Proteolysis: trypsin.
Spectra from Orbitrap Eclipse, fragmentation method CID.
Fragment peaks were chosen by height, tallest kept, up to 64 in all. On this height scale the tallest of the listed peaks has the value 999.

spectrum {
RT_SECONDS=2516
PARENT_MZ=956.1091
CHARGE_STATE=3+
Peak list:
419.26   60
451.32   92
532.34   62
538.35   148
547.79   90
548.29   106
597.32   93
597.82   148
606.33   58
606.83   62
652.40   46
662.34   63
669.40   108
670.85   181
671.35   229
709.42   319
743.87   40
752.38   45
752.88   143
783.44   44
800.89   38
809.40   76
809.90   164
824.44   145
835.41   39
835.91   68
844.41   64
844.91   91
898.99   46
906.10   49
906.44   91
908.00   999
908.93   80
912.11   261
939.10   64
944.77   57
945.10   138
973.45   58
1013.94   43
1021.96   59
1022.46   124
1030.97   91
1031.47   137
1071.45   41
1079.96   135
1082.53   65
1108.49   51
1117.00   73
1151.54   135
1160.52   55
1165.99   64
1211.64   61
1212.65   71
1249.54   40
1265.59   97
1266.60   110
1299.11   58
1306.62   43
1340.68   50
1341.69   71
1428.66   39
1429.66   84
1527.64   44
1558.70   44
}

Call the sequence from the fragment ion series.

The 3+ precursor at m/z 956.1091 corresponds to a neutral mass of 2865.305 Da.

The y series goes from the C-terminus, and its starting value is water plus a proton (19.018):
y1 451.32: +432.30 = K(+304.21)
y2 538.35: +87.03 = S
y3 652.40: +114.05 = N
y4 709.42: +57.02 = G
y5 824.44: +115.02 = D
y7 1082.53: +258.09 = maybe E + E
Whole peptide (MH+) minus the last y ion: 1783.78 = residues left unassigned

Start at 1.007 (a proton) and follow the b series from the N-terminus:
b1 419.26: +418.25 = N with the terminal +304.21
b2 532.34: +113.08 = L/I
b3 669.40: +137.06 = H
b4 783.44: +114.04 = N
b? 1211.64: +428.20 = residues left unassigned
b? 1340.68: +129.04 = E

The complement of y 1082.53 lies 444.11 from b 1340.68: residues left unassigned

Result: (tmtpro)-NLHN[428.20]E[444.11][258.09]DGNSK(tmtpro), incomplete where a mass is shown. L stands for leucine or isoleucine, which have the same mass.

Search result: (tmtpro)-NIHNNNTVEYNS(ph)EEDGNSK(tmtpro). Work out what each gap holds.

428.20 = NNTV (calculated 428.202)
444.11 = YNS(ph) (calculated 444.105)
258.09 = EE (calculated 258.085)
Whole peptide: calculated 2865.306 Da, measured 2865.305.

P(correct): 99%
Fragment assignments:
419.26 b_1
451.32 y_1
532.34 b_2
538.35 y_2
547.79 b_7-H2O^2
548.29 b_7-H2O^2 isotope
597.32 b_8-H2O^2
606.33 b_8^2
606.83 b_8^2 isotope
652.40 y_3
662.34 b_9-NH3^2
669.40 b_3
670.85 b_9^2
671.35 b_9^2 isotope
709.42 y_4
743.87 b_10-NH3^2
752.38 b_10^2
783.44 b_4
800.89 b_11-NH3^2
809.40 b_11^2
824.44 y_5
1082.53 y_7
1151.54 y_8-H3PO4
1211.64 b_8
1212.65 b_8 isotope
1265.59 y_9-H3PO4
1266.60 y_9-H3PO4 isotope
1340.68 b_9
1341.69 b_9 isotope
1428.66 y_10-H3PO4